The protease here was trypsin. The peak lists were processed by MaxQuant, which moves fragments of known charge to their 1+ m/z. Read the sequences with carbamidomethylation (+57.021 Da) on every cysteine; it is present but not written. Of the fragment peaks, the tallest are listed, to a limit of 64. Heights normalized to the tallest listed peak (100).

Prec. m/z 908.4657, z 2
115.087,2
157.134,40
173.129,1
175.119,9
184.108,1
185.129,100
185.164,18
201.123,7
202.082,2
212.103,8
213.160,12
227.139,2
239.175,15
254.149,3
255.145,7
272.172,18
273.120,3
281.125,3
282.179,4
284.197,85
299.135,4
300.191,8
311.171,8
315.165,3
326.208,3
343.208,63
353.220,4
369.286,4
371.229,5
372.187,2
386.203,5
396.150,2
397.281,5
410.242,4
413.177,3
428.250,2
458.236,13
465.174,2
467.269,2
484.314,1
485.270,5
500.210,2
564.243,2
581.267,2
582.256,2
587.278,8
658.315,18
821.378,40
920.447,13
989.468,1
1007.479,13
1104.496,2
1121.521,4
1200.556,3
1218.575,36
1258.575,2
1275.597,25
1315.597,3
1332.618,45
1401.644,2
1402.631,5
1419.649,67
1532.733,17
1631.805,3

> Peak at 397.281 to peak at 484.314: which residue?
The gap is 87.033, which matches serine (S), residue mass 87.032.

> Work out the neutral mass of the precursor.
Using (m/z − 1.00728) × 2, the mass is 1814.917 Da.

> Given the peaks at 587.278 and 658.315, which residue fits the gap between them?
The residue mass of alanine (A) is 71.037, which matches the gap of 71.037.

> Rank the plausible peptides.
AIVISGGPNSVYAEDAPR (confident, 99%)

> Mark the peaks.
157.134 is a2, 173.129 is int. IS-CO, 175.119 is y1, 184.108 is int. PN-CO, 185.129 is b2, 185.164 is int. IV-CO, 201.123 is int. IS, 202.082 is int. NS, 212.103 is int. PN, 213.160 is int. IV, 255.145 is y2-NH3, 272.172 is y2, 281.125 is int. PNS-H2O, 282.179 is int. VIS-H2O, 284.197 is b3, 299.135 is int. PNS, 300.191 is int. VIS, 315.165 is int. ISGG, 343.208 is y3, 369.286 is a4, 397.281 is b4, 458.236 is y4, 484.314 is b5, 587.278 is y5, 658.315 is y6, 821.378 is y7, 920.447 is y8, 989.468 is y9-H2O, 1007.479 is y9, 1104.496 is y10-NH3, 1121.521 is y10, 1200.556 is y11-H2O, 1218.575 is y11, 1258.575 is y12-NH3, 1275.597 is y12, 1315.597 is y13-NH3, 1332.618 is y13, 1401.644 is y14-H2O, 1402.631 is y14-NH3, 1419.649 is y14, 1532.733 is y15, 1631.805 is y16

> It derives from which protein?
GMP synthase (glutamine-hydrolyzing) (LOC118271647, A0A9R0D7N3, Spodoptera frugiperda), residues 88 to 105 (not unique: other genes encoding it, 2).

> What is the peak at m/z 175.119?
The peak at m/z 175.119 comes from y1, that is, the last residue (R), charge 1+.

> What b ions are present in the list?
b2, b3, b4 and b5.

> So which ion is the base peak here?
Ion b2 is the peak at m/z 185.129: the first 2 residues (AI), charge 1+.